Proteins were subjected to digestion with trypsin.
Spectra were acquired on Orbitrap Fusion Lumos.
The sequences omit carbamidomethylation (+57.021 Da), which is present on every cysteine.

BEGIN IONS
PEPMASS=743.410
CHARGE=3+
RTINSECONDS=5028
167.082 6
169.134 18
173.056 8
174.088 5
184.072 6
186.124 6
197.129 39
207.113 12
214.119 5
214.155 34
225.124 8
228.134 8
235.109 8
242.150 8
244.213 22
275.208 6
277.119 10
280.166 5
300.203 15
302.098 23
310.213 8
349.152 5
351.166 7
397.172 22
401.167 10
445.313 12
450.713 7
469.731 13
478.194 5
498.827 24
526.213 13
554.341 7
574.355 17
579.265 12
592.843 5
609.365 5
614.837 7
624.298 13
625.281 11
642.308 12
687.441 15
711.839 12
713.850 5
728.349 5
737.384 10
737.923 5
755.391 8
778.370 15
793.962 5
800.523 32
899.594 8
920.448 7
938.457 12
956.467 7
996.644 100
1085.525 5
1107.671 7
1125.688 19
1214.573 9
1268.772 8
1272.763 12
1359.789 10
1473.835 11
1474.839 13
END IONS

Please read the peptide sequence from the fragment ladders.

In neutral form, the 3+ precursor at m/z 743.410 has a mass of 2227.208 Da.

y ladder, starting at 19.018 for water plus a proton, read from the C-terminus:
y2 275.208: +256.190 = possibly K + K
y4 445.313: +170.105 = possibly A + V, or G + L/I (order not shown)
y5 574.355: +129.042 = E
y6 687.441: +113.086 = L/I
y7 800.523: +113.082 = L/I
y8 899.594: +99.071 = V
y9 996.644: +97.050 = P
y10 1125.688: +129.044 = E
y11 1272.763: +147.075 = F
y12 1359.789: +87.026 = S
y13 1473.835: +114.046 = N
Delta mass, final y ion to intact peptide (MH+): 754.38 = a gap, not read here

b ladder (N-terminus first), start = proton (1.007):
b2 242.150: +241.143 = possibly L/I + Q (order not shown)
b(n) 642.308: +400.158 = a gap, not read here
b(n) 755.391: +113.083 = L/I
b(n) 956.467: +201.076 = possibly N + S (order not shown)

Together the steps give <gap 241.143><gap 400.158>LNSFEPVLLE<gap 170.105><gap 256.190>, with each open stretch written as its mass. I and L are not distinguished.

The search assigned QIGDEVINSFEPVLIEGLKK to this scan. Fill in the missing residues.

241.143 Da is QI, whose residues add up to 241.143.
400.158 Da is GDEV, whose residues add up to 400.159.
170.105 Da is GL, whose residues add up to 170.106.
256.190 Da is KK, whose residues add up to 256.190.
Whole peptide: calculated 2227.210 Da, measured 2227.208.

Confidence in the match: 0.99
Assignments: 169.134 internal PV-CO | 173.056 internal GD | 197.129 internal PV | 207.113 internal SF-CO | 214.155 a2+ | 225.124 b2-NH3+ | 228.134 internal IN | 235.109 internal SF | 242.150 b2+ | 275.208 y2+ | 277.119 internal FE | 302.098 internal GDE | 310.213 internal PVL | 349.152 internal NSF | 397.172 b4-NH3+ | 401.167 internal GDEV | 445.313 y4+ | 478.194 internal NSFE | 498.827 y9++ | 526.213 b5-NH3+ | 554.341 y10-H2O++ | 574.355 y5+ | 609.365 internal PVLIEG | 624.298 b6-H2O+ | 625.281 b6-NH3+ | 642.308 b6+ | 687.441 y6+ | 737.384 b7-H2O+ | 755.391 b7+ | 793.962 y14++ | 800.523 y7+ | 899.594 y8+ | 938.457 b9-H2O+ | 956.467 b9+ | 996.644 y9+ | 1085.525 b10-H2O+ | 1107.671 y10-H2O+ | 1125.688 y10+ | 1214.573 b11-H2O+ | 1272.763 y11+ | 1359.789 y12+ | 1473.835 y13+ | 1474.839 y13+ M+1